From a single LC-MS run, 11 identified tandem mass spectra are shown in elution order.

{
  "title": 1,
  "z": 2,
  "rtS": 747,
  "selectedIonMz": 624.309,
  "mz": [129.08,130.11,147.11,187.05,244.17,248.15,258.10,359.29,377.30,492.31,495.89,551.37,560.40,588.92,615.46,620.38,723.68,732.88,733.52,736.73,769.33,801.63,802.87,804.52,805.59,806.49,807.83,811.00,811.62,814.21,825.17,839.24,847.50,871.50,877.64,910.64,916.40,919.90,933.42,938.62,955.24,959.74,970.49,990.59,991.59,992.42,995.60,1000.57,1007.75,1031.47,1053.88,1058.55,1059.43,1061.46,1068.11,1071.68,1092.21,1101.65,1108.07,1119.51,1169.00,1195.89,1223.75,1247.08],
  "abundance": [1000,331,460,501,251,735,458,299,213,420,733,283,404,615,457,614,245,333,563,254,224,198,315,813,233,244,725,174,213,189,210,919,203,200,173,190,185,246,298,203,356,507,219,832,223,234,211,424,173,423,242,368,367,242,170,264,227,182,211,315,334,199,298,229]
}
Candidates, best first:
* AGEGEALKDETK, probability 0.99
Modifications: none | Molecular formula: C51H86N14O22
Peak labels:
b2+: 129.08
y1+: 147.11
y2+: 248.15
b3+: 258.10
y3-H2O+: 359.29
y3+: 377.30
y4+: 492.31
y9++: 495.89
b11++ or y10-H2O++: 551.37
y10++: 560.40
y11++: 588.92
precursor-H2O++: 615.46
y5+: 620.38
y6+: 733.52
y7+: 804.52
y7+ M+1: 805.59
b9+: 871.50
y8+: 933.42
y9+: 990.59
y9+ M+1: 991.59
b10+: 1000.57
b11+: 1101.65
y10+: 1119.51

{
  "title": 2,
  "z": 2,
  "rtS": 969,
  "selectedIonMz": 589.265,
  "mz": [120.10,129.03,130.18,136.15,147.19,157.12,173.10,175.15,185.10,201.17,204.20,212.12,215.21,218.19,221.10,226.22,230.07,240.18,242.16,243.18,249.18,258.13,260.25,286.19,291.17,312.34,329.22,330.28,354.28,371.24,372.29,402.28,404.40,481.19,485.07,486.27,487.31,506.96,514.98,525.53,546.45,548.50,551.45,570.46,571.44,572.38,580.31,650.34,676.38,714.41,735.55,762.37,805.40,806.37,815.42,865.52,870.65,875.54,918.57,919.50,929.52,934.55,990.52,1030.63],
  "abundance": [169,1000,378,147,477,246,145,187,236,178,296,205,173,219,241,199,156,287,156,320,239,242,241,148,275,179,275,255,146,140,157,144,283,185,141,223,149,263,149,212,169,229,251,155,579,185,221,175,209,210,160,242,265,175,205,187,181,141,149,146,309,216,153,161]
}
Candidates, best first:
* M[Oxidation]TNTYM[Oxidation]LSGK, probability 0.99
Modifications: oxidation on M1 and oxidation on M6 | Molecular formula: C48H80N12O18S2
Peak labels:
a1+: 120.10
y1-H2O+: 129.03
immonium Y: 136.15
y1+: 147.19
y2+: 204.20
a2+: 221.10
b2+: 249.18
y3+: 291.17
y4+: 404.40
y5+: 551.45
precursor-H2O++: 580.31
y6+: 714.41
y7+: 815.42
y8+: 929.52
y9+: 1030.63

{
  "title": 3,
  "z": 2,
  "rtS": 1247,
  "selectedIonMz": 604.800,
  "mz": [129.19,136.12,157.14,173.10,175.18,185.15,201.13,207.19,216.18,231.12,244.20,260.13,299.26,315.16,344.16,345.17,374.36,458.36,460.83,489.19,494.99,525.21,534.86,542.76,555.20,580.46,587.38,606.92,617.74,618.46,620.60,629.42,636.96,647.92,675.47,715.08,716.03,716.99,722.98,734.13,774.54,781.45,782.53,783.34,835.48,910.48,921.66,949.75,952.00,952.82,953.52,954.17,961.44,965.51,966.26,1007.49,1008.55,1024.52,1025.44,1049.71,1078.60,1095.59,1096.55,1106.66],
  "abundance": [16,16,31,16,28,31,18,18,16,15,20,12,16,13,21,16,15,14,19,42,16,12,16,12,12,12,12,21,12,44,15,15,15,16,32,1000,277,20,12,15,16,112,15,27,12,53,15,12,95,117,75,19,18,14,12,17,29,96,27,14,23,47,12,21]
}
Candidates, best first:
* IANEYENSLR, probability 0.90
Modifications: none | Molecular formula: C51H81N15O19
Peak labels:
y1+: 175.18
b2+: 185.15
y4+: 489.19
y5+: 618.46
y6+: 781.45
y6+ M+1: 782.53
y7+: 910.48
y8+: 1024.52
y8+ M+1: 1025.44
y9-NH3+: 1078.60
y9+: 1095.59
y9+ M+1: 1096.55

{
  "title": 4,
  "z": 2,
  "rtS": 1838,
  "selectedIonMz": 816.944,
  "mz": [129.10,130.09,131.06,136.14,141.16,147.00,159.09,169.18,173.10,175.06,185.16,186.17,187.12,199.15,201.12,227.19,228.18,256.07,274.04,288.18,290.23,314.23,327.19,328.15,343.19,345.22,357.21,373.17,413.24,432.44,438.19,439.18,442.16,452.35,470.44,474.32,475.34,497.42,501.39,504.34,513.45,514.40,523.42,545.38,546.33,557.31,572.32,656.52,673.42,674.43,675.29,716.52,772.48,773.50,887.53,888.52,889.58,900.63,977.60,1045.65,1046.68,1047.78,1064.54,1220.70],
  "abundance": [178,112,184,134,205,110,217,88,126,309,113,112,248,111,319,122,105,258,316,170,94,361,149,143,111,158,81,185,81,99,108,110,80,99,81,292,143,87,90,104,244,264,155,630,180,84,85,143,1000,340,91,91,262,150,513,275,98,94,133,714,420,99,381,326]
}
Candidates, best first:
* SLIVGVSGGQDSTLTAK, probability 0.99
Modifications: none | Molecular formula: C69H121N19O26
Peak labels:
y1-H2O+: 129.10
y1+: 147.00
a2+: 173.10
b2+: 201.12
b3+: 314.23
b4+: 413.24
y4+ or y8++: 432.44
b5-H2O+: 452.35
b5+: 470.44
b7+: 656.52
y10+: 977.60
y11+: 1064.54
y13+: 1220.70

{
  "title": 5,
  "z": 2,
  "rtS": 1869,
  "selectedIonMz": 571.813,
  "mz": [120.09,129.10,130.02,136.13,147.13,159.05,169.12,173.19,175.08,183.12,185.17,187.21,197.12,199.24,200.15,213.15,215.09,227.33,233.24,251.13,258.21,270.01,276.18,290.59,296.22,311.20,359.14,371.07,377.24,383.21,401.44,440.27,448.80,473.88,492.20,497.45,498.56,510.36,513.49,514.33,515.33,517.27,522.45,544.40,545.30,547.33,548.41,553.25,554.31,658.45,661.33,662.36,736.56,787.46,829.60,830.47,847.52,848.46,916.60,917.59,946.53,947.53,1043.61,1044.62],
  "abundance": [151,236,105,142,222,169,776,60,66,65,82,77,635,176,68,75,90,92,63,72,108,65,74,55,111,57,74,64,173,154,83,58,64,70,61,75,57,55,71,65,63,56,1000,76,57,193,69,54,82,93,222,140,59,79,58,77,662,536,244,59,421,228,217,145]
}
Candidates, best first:
* VPVWNGLTEK, probability 0.99
Modifications: none | Molecular formula: C53H83N13O15
Peak labels:
y1-H2O+: 129.10
y1+: 147.13
immonium W: 159.05
a2+: 169.12
b2+: 197.12
y2-H2O+: 258.21
y2+: 276.18
b3+: 296.22
y3-H2O+: 359.14
y3+: 377.24
y8++: 473.88
y9++: 522.45
y5+: 547.33
y5+ M+1: 548.41
y6+: 661.33
y7-NH3+: 830.47
y7+: 847.52
y8+: 946.53
y8+ M+1: 947.53
y9+: 1043.61
y9+ M+1: 1044.62

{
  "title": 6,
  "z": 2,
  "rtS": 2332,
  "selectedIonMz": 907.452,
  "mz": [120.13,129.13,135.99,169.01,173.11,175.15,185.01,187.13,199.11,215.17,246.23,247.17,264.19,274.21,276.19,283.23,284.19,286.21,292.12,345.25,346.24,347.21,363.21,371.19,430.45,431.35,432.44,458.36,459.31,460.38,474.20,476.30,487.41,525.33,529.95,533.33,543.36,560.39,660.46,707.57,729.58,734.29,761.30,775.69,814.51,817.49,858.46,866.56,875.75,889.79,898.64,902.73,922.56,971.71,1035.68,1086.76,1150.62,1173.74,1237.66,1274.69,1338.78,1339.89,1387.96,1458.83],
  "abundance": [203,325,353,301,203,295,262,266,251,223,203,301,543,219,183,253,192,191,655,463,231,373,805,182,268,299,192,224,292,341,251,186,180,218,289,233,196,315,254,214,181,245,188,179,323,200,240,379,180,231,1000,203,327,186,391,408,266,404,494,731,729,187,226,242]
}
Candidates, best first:
* QYAITSDIM[Oxidation]DTVIATR, probability 0.99
Modifications: oxidation on M9 | Molecular formula: C77H128N20O28S
Peak labels:
immonium Y: 135.99
y1+: 175.15
a2+: 264.19
b2-H2O+: 274.21
y2+: 276.19
b2+: 292.12
b3-H2O+: 345.25
y3+: 347.21
b3+: 363.21
b4-H2O+: 458.36
b4-NH3+: 459.31
y4+: 460.38
b4+: 476.30
b5-NH3+: 560.39
y6+: 660.46
b7-H2O+: 761.30
precursor-H2O++: 898.64
y8+: 922.56
y9+: 1035.68
y10+: 1150.62
y11+: 1237.66
y12+: 1338.78
y12+ M+1: 1339.89

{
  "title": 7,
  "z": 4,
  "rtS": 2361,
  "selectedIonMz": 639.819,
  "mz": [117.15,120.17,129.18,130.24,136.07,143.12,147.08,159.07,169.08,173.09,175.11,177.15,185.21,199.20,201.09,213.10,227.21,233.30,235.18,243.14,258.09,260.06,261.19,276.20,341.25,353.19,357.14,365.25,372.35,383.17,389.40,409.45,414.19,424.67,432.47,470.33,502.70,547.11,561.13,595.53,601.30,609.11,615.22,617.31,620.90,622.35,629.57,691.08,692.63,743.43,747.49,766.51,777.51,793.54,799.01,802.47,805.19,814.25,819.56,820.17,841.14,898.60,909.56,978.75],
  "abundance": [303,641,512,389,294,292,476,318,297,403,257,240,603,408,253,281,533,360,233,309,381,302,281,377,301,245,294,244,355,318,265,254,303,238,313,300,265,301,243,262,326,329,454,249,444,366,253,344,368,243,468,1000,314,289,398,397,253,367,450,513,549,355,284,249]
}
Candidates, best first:
* VC[Carbamidomethyl]GFQFHPESILTTHGDQILEK, probability 0.99
Modifications: carbamidomethylation on C2 | Molecular formula: C114H174N30O35S
Peak labels:
immonium F: 120.17
y1-H2O+: 129.18
y1+: 147.08
b2+: 260.06
y2+: 276.20
y3+: 389.40
y15+++: 561.13
b10++: 595.53
y7+: 802.47
y15++: 841.14
y16++: 909.56

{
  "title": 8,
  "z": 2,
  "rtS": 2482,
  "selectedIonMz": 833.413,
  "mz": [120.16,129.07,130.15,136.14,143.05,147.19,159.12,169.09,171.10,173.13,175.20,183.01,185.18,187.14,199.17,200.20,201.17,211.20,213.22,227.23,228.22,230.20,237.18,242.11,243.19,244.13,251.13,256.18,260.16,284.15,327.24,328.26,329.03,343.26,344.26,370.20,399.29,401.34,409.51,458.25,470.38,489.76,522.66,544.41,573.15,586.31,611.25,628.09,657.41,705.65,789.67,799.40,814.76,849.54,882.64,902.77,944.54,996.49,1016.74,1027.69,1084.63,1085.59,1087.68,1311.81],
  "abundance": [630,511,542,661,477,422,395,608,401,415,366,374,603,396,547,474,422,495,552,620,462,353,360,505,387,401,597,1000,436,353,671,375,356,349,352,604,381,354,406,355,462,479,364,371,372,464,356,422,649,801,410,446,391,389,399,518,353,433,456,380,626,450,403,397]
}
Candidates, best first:
* GSDAALAALEM[Oxidation]INVM[Oxidation]K, probability 0.90
Modifications: oxidation on M11 and oxidation on M15 | Molecular formula: C69H120N18O25S2
Peak labels:
y1-H2O+: 129.07
y1+: 147.19
b3-H2O+: 242.11
b3+: 260.16
b7+: 586.31
b8+: 657.41

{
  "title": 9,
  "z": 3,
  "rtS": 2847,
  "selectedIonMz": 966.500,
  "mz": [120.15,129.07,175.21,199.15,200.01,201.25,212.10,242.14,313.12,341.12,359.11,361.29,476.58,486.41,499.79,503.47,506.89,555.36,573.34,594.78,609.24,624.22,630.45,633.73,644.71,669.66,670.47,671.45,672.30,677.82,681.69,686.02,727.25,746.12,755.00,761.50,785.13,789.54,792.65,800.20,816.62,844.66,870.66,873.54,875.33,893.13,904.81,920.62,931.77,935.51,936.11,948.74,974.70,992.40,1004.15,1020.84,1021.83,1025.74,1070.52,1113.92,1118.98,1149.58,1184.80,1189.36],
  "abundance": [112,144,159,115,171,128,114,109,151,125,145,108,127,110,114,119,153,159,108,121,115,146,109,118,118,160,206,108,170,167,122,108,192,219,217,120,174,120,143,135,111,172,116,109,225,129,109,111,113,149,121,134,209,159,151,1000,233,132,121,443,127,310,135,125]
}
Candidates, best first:
* DGIDEAASVGISSIIQPGGSIRDEEIIR, probability 0.90
Modifications: none | Molecular formula: C122H205N35O46
Peak labels:
y1+: 175.21
y17+++: 624.22
b7+: 672.30
y17++: 935.51
y18++: 992.40
y19++: 1020.84
y20++: 1070.52
y21++: 1113.92
y22++: 1149.58
y23++ or b24++: 1184.80

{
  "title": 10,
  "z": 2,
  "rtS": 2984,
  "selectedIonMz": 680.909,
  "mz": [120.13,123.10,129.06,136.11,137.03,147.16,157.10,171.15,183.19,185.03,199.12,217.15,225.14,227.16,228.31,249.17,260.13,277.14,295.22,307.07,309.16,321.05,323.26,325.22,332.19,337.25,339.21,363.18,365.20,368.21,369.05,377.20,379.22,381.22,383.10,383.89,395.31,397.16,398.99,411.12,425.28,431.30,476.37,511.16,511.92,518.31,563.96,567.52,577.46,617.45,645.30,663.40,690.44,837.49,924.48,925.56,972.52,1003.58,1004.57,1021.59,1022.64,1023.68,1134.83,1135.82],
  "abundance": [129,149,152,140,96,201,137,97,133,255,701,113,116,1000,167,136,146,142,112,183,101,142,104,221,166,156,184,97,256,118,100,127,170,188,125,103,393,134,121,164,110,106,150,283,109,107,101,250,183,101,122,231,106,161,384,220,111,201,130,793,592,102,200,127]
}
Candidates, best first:
* ILLPSFITSELK, probability 0.99
Modifications: none | Molecular formula: C65H109N13O18
Peak labels:
immonium F: 120.13
y1-H2O+: 129.06
y1+: 147.16
a2+: 199.12
b2+: 227.16
y2+: 260.13
y4+: 476.37
y5+: 577.46
y6+: 690.44
y7+: 837.49
y8+: 924.48
y8+ M+1: 925.56
b9+: 972.52
y9-H2O+: 1003.58
y9-H2O+ M+1: 1004.57
y9+: 1021.59
y9+ M+1: 1022.64
y10+: 1134.83
y10+ M+1: 1135.82

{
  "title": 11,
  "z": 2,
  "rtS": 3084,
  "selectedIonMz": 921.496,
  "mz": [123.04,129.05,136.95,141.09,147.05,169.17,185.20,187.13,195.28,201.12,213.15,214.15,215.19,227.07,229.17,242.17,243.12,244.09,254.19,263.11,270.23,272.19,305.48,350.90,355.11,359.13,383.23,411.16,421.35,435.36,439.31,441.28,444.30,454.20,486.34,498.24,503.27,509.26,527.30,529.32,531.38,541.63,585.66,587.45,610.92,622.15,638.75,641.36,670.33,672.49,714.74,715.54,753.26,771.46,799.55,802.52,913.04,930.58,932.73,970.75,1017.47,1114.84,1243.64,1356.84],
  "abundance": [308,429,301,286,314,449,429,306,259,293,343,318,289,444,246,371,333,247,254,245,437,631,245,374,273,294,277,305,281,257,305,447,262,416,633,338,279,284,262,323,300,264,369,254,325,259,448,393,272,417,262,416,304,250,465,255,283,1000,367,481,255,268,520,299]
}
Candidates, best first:
* TGIVDLEAIGQIENEIK, probability 0.99
Modifications: none | Molecular formula: C80H136N20O29
Peak labels:
b2-H2O+: 141.09
y1+: 147.05
y2-H2O+: 242.17
b3-H2O+: 254.19
b3+: 272.19
b5+: 486.34
y4+: 503.27
a8+: 771.46
b8+: 799.55
y8+: 930.58
y10+: 1114.84
y11+: 1243.64
y12+: 1356.84

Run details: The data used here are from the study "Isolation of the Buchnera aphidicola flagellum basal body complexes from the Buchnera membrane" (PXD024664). Species: Buchnera aphidicola str. APS (Acyrthosiphon pisum). Sample conditions: strain: APS (symbiont of Acyrthosiphon pisum); material: Buchnera cells isolated from pea aphids; host: Acyrthosiphon pisum line LSR1, 4th instar. The peptides come from proteins digested with trypsin. MS used: Orbitrap Fusion. Fragment masses are of low resolution, good to about 0.5 m/z.